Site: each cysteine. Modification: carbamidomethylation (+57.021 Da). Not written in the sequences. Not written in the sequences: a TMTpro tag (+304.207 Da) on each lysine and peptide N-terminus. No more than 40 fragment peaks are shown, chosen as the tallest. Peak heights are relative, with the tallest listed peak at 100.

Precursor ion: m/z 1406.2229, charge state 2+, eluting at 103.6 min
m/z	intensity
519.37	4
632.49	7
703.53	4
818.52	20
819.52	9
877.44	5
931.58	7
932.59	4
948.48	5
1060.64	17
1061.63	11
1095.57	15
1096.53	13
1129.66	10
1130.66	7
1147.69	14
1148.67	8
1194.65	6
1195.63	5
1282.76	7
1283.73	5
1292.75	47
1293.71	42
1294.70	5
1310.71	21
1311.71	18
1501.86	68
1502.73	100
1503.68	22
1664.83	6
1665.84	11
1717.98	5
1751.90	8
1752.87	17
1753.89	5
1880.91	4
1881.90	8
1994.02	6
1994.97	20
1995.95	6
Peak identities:
519.37,b2
632.49,b3
703.53,b4
818.52,b5
819.52,b5 isotope
877.44,y7
931.58,b6
932.59,b6 isotope
948.48,y8
1060.64,b7
1061.63,b7 isotope
1095.57,y9
1096.53,y9 isotope
1129.66,b8-H2O
1147.69,b8
1148.67,b8 isotope
1194.65,y10
1195.63,y10 isotope
1282.76,a9
1292.75,b9-H2O
1293.71,b9-H2O isotope
1310.71,b9
1311.71,b9 isotope
1501.86,y13
1664.83,y14
1751.90,y15
1880.91,y16
1994.02,y17
Call: DVIADLESYPPLVFAGECDQLR, 0.90
PTMs: only the fixed ones
Monoisotopic mass: 2810.4121 Da
Precursor mass error: +6.8 ppm
Share of listed intensity explained: 65%
Backbone bonds with an ion: 12 of 21
Precursor neutral mass: 2810.431 Da
Residues the ladder does not order: D1-V2, P10-L12, G16-R22

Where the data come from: Taxonomy: Streptomyces formicae. Conditions of this sample: material: whole-cell biomass; medium: SFM agar; time: 5 days growth. Enzymatic digestion was performed using trypsin. Which instrument and fragmentation? Orbitrap Eclipse and CID. Fragment m/z values are accurate only to about 0.5.